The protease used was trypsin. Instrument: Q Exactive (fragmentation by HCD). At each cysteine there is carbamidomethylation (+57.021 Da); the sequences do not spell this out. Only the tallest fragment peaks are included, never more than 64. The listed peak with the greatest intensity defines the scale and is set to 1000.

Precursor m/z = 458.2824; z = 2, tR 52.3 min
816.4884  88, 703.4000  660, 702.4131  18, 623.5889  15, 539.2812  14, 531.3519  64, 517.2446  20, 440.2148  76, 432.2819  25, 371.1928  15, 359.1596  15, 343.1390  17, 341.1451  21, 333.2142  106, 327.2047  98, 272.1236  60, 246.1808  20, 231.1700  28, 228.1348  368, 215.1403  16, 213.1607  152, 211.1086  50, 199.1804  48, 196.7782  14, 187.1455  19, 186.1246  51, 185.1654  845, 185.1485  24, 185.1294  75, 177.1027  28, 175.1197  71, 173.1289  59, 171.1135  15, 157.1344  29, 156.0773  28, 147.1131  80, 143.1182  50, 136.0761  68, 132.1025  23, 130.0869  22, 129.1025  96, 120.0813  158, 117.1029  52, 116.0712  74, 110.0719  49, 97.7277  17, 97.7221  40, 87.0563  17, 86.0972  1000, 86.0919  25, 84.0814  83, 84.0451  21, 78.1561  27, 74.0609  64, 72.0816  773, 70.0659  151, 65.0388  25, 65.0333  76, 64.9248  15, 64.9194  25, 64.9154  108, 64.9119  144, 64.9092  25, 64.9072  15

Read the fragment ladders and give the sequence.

With m/z 458.2824 and charge 2+, the precursor has a neutral mass of 914.550 Da.

y-ion series, C-terminus onward, starting at 19.018 (water plus a proton):
y1 147.1131: +128.0953 = K
y2 246.1808: +99.0677 = V
y3 333.2142: +87.0334 = S
y4 432.2819: +99.0677 = V
y5 531.3519: +99.0700 = V
y7 703.4000: +172.0481 = maybe D + G; order not shown
y8 816.4884: +113.0884 = L/I
MH+ exceeds the last y ion by 99.07, corresponding to V

These steps get as far as VL(172.0481 Da)VVSVK, leaving the gaps open. L is written for L/I.

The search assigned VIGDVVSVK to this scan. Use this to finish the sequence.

172.0481 Da is GD, whose residues add up to 172.048.
Calculated mass 914.544 Da; observed 914.550 Da.

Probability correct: 0.99
What each peak is:
mz,ion
147.1131,y1+
246.1808,y2+
333.2142,y3+
432.2819,y4+
531.3519,y5+
703.4000,y7+
816.4884,y8+
213.1607,b2+
129.1025,y1-H2O+
130.0869,y1-NH3+
185.1654,a2+
143.1182,internal IG-CO
171.1135,internal IG
272.1236,internal GDV
371.1928,internal GDVV
72.0816,immonium V
84.0814,immonium K-NH3
86.0972,immonium L/I